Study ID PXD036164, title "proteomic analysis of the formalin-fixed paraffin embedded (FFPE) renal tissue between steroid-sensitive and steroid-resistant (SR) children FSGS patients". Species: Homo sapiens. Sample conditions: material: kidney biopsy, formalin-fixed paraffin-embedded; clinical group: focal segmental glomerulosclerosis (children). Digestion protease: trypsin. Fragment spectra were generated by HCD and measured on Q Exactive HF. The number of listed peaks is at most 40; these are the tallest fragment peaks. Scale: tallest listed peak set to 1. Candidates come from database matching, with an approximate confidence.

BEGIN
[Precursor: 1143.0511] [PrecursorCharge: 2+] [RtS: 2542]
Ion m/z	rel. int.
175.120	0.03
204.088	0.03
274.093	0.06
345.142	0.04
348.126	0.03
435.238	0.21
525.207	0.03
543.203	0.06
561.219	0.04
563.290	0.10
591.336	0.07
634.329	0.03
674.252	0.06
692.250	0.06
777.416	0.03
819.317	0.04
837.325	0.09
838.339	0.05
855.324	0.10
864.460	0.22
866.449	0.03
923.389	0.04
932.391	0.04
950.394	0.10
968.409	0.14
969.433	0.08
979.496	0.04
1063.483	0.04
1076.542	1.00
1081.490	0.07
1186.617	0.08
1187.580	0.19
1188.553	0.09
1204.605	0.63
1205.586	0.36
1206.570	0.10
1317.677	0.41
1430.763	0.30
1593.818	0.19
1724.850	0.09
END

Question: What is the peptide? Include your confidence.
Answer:
1) GGETSEMYLIQPDSSVK(fo)PYR | 0.90

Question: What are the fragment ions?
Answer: y1 (175.12); b4 (345.14); internal SEM (348.13); y3 (435.24); b6-H2O (543.20); b6 (561.22); y4 (591.34); b7-H2O (674.25); b7 (692.25); y6 (777.42); b8 (855.32); y7 (864.46); b9-H2O (950.39); b9 (968.41); y8 (979.50); b10-H2O (1063.48); y9 (1076.54); b10 (1081.49); y10-NH3 (1187.58); y10 (1204.61); y11 (1317.68); y12 (1430.76); y13 (1593.82); y14 (1724.85)

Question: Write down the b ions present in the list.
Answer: b4, b6, b7, b8, b9 and b10.

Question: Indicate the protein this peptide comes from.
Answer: Fibrinogen beta chain (FGB, P02675), residues 248 to 267.

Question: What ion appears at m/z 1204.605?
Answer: What appears at m/z 1204.605 is y10, namely the last 10 residues (QPDSSVKPYR), charge 1+.